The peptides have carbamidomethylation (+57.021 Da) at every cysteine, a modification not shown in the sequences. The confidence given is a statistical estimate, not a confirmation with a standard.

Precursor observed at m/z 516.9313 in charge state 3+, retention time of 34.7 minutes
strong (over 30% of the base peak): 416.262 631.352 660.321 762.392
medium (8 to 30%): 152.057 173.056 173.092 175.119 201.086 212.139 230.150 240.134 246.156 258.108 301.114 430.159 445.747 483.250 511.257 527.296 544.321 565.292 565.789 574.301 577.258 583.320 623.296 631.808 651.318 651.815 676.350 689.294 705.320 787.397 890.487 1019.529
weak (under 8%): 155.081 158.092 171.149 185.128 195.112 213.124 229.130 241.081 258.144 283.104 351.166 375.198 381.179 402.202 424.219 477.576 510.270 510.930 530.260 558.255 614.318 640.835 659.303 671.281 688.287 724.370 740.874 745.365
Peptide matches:
1. TKGDQEKMSQGLAR	99%
Elemental formula: C62H109N21O23S
Theoretical neutral mass: 1547.7726 Da
Share of listed intensity explained: 78%
Bond coverage: 12 of 13
Organism: Ruegeria pomeroyi
Neutral mass: 1547.772 Da
Order taken from the database: G11-L12
Fragment ions:
175.119 → y1
246.156 → y2
416.262 → y4
544.321 → y5
631.352 → y6
762.392 → y7
890.487 → y8
445.747 → y8^2
1019.529 → y9
510.270 → y9^2
574.301 → y10^2
631.808 → y11^2
660.321 → y12^2
724.370 → y13^2
483.250 → y13^3
230.150 → b2
402.202 → b4
530.260 → b5
659.303 → b6
787.397 → b7
158.092 → y1-NH3
229.130 → y2-NH3
527.296 → y5-NH3
745.365 → y7-NH3
565.292 → y10-H2O^2
565.789 → y10-NH3^2
623.296 → y11-NH3^2
651.318 → y12-H2O^2
651.815 → y12-NH3^2
212.139 → b2-H2O
213.124 → b2-NH3
558.255 → b10-H2O^2
510.930 → p-H2O^3
511.257 → p-NH3^3
173.056 → int. GD
185.128 → int. LA
240.134 → int. EK-H2O
258.108 → int. QE
258.144 → int. EK
301.114 → int. GDQ
430.159 → int. GDQE

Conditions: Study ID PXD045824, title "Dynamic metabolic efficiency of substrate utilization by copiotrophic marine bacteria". Organisms in this study: Alteromonas macleodii and Ruegeria pomeroyi DSS-3. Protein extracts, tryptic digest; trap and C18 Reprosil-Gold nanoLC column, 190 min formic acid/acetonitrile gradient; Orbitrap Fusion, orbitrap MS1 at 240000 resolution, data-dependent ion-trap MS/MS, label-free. Sample conditions: strain: DSS-3; material: cells; medium: glucose + acetate. Enzyme: trypsin. Instrument | Orbitrap Fusion.